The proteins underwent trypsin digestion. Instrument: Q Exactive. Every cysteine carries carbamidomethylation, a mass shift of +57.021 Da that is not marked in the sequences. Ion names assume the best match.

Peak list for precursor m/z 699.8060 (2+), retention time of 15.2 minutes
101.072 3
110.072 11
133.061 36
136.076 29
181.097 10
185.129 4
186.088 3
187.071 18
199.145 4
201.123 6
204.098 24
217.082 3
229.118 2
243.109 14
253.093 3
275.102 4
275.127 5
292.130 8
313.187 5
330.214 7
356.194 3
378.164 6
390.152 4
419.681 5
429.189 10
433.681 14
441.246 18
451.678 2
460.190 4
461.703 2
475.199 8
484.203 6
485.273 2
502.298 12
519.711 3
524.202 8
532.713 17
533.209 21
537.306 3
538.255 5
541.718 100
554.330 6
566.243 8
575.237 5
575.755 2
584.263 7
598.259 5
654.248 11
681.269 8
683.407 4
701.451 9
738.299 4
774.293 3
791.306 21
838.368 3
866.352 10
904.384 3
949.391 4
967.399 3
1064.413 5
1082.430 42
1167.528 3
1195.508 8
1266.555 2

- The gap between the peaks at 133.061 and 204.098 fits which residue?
  Spacing 71.037 -> alanine (A), residue mass 71.037.

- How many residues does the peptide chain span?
  Peptide length = 12 residues.

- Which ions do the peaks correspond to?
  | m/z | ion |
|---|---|
| 101.072 | Q immonium |
| 110.072 | H immonium |
| 133.061 | y1+ |
| 136.076 | Y immonium |
| 185.129 | int. IA |
| 186.088 | y2-H2O+ |
| 187.071 | y2-NH3+ |
| 201.123 | int. DI-CO |
| 204.098 | y2+ |
| 217.082 | int. TD |
| 229.118 | int. DI |
| 253.093 | int. HD |
| 275.102 | b2-NH3+ |
| 275.127 | int. HH |
| 292.130 | b2+ |
| 390.152 | int. HHD |
| 429.189 | b3+ |
| 433.681 | b7++ |
| 475.199 | b8-H2O++ |
| 484.203 | b8++ |
| 532.713 | b9-H2O++ |
| 533.209 | b9-NH3++ |
| 538.255 | a4+ |
| 541.718 | b9++ |
| 566.243 | b4+ |
| 598.259 | b10++ |
| 681.269 | b5+ |
| 738.299 | b6+ |
| 866.352 | b7+ |
| 949.391 | b8-H2O+ |
| 967.399 | b8+ |
| 1064.413 | b9-H2O+ |
| 1082.430 | b9+ |
| 1195.508 | b10+ |
| 1266.555 | b11+ |

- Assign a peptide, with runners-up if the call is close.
  YQHHDGQTDIAN - secure

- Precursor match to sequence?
  Referenced to the computed m/z of 699.8053, the error is +1.0 ppm.